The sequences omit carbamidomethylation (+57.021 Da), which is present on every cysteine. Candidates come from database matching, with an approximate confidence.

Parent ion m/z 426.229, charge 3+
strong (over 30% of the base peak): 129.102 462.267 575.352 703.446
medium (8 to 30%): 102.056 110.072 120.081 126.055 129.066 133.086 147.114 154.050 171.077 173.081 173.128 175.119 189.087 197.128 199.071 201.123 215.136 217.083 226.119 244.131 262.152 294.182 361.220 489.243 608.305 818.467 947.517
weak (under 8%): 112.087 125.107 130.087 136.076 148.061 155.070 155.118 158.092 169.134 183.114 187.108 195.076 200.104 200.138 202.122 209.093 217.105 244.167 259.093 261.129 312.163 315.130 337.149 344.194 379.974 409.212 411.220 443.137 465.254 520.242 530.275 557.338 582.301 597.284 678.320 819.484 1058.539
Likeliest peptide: LSEEDKLTVSR - 0.99
PTMs: none
Elemental formula: C53H93N15O21
Theoretical neutral mass: 1275.6670 Da
Intensity explained: 57%
Cleavages seen: 10 of 10
Protein match: ATP synthase F(1) complex catalytic subunit beta, mitochondrial (Atp5f1b, P56480)
Protein positions: 446-456
Observed mass: 1275.665 Da
Order not fixed by the main ion series: none
What each peak is: imm. E (102.056); imm. R-NH3 (112.087); y1-NH3 (158.092); a2 (173.128); y1 (175.119); b2-H2O (183.114); internal VS (187.108); internal SE-CO (189.087); internal SE-H2O (199.071); b2 (201.123); internal SE (217.083); internal DK (244.131); internal EE (259.093); y2 (262.152); y3-NH3 (344.194); y3 (361.220); y4 (462.267); y8-H2O^2+ (465.254); y9-NH3^2+ (530.275); y5-H2O (557.338); y5 (575.352); y10^2+ (582.301); y6 (703.446); y7 (818.467); y8 (947.517); y9-H2O (1058.539)

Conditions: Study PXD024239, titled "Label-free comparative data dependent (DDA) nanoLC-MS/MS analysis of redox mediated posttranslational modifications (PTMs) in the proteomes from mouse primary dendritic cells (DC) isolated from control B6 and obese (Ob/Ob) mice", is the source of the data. The sample was prepared from Mus musculus. Cleavage enzyme: trypsin. The peptides were measured on Q Exactive HF.